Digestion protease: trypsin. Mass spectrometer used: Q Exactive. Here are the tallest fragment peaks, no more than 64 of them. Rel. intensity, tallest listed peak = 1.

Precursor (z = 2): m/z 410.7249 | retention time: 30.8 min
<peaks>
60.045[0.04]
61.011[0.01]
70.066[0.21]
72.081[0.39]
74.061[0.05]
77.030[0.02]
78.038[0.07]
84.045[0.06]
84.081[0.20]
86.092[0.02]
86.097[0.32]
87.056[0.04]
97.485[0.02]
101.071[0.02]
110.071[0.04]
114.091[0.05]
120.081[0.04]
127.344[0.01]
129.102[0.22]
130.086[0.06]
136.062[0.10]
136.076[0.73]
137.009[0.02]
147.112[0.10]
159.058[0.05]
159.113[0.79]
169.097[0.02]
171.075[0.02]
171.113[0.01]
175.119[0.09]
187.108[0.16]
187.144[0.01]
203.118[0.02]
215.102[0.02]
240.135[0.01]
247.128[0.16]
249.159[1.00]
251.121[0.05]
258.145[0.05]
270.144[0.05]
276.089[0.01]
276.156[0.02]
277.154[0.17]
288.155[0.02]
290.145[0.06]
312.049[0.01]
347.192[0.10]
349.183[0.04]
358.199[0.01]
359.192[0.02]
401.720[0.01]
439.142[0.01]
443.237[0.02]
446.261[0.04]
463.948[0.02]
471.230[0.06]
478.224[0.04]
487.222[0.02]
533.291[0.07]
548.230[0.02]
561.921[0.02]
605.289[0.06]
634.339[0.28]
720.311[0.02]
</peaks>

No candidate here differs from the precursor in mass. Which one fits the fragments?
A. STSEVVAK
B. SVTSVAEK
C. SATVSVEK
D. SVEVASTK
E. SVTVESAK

Answer B: SVTSVAEK. Matched b and y fragment ions: 1 for A, 8 for B, 3 for C, 3 for D and 5 for E.

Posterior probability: 99%
Assignments: {"159.11": "a2", "72.08": "V immonium", "634.34": "y6", "129.10": "y1-H2O", "84.08": "K-NH3 immonium", "187.11": "b2", "147.11": "y1", "347.19": "y3", "533.29": "y5", "84.05": "E-H2O immonium", "130.09": "y1-NH3", "258.15": "y2-H2O", "270.14": "b3-H2O", "74.06": "T immonium", "446.26": "y4", "60.05": "a1", "276.16": "y2", "288.16": "b3", "169.10": "b2-H2O", "359.19": "int. TSVA", "401.72": "parent-H2O^2", "358.20": "y7-H2O^2"}